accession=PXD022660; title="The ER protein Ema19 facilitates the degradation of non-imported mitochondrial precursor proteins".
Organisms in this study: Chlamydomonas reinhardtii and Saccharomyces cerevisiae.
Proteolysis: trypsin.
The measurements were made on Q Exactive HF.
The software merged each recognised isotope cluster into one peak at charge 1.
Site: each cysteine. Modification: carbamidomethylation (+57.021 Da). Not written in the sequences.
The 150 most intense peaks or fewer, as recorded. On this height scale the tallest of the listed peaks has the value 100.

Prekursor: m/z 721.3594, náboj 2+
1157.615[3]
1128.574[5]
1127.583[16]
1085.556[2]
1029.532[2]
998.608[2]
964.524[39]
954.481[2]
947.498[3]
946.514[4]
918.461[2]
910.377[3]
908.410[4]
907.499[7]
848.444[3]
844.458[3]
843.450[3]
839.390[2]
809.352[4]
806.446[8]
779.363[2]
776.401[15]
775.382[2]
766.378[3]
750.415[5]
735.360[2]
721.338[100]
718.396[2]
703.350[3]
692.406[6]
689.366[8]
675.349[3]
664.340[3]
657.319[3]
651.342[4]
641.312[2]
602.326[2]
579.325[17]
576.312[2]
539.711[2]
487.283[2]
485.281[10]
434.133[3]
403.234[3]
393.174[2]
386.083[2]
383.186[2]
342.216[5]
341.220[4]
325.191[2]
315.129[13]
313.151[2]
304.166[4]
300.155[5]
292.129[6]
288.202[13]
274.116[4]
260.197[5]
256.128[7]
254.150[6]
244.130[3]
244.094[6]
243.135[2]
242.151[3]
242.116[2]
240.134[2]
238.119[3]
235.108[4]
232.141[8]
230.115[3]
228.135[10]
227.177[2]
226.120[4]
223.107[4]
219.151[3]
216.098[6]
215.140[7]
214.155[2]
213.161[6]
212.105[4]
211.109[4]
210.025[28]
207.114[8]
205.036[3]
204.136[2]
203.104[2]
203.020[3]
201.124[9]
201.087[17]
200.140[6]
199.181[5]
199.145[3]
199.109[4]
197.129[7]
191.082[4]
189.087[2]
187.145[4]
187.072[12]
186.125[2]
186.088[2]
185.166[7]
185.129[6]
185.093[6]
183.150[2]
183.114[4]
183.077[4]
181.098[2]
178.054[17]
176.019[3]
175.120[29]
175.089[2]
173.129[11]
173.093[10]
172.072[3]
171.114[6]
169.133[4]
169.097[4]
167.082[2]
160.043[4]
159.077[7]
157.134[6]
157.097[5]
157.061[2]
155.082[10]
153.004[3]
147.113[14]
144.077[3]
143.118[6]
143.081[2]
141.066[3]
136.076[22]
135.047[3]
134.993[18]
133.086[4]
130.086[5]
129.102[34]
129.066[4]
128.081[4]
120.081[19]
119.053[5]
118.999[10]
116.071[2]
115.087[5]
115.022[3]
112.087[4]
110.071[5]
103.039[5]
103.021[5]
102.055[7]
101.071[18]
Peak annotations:
mz,ion
175.120,y1 +R
232.141,y2 +G
579.325,y5 +SLF
692.406,y6 +I
806.446,y7 +N
907.499,y8 +T
964.524,y9 +G
1127.583,y10 +Y
187.072,b2 +AD
315.129,b3 +Q
946.514,y9-18
947.498,y9-17
159.077,a2
101.071,immonium Q
112.087,immonium R-17
120.081,immonium F
136.076,immonium Y
Leading candidate: ADQYGTNISLFGR (99%)
Formula: C63H96N18O21 | Calculated monoisotopic mass: 1440.6997 Da | Explained intensity: 23% | Cleavages seen: 9 of 12 | Protein: Acetyl-CoA carboxylase (ACC1, Q00955) | Observed mass: 1440.704 Da